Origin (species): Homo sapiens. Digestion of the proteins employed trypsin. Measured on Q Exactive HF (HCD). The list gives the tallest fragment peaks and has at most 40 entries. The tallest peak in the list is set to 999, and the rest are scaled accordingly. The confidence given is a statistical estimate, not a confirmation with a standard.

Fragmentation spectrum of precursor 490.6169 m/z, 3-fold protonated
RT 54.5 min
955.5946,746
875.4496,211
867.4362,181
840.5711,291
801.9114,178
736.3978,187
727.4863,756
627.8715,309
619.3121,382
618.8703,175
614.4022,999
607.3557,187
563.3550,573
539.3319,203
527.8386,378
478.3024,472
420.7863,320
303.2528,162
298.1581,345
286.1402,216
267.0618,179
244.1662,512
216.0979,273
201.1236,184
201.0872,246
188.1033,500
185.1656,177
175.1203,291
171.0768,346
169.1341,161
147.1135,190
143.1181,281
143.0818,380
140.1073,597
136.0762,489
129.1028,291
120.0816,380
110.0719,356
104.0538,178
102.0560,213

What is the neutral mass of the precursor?
A neutral mass of 1468.829 Da follows from (m/z − 1.00728) × 3.

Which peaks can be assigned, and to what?
147.1135: y1
244.1662: y2
614.4022: y5
727.4863: y6
840.5711: y7
420.7863: y7^2
955.5946: y8
478.3024: y8^2
527.8386: y9^2
563.3550: y10^2
627.8715: y11^2
216.0979: b2
129.1028: y1-H2O
618.8703: y11-H2O^2
188.1033: a2
201.0872: EA internal
286.1402: AVD internal
102.0560: Imm-E

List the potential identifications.
NTEAVDLITRLPK, probability 99%

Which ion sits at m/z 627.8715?
The ion y11^2 gives the peak at m/z 627.8715; it corresponds to the last 11 residues (EAVDLITRLPK), charge 2+.

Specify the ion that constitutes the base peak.
The annotation at m/z 614.4022 is y5, which stands for the last 5 residues (TRLPK), charge 1+.

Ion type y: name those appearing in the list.
y1, y2, y5, y6, y7, y8, y9, y10 and y11.

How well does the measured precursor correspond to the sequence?
Using the theoretical m/z of 490.6156, one obtains an error of +2.7 ppm.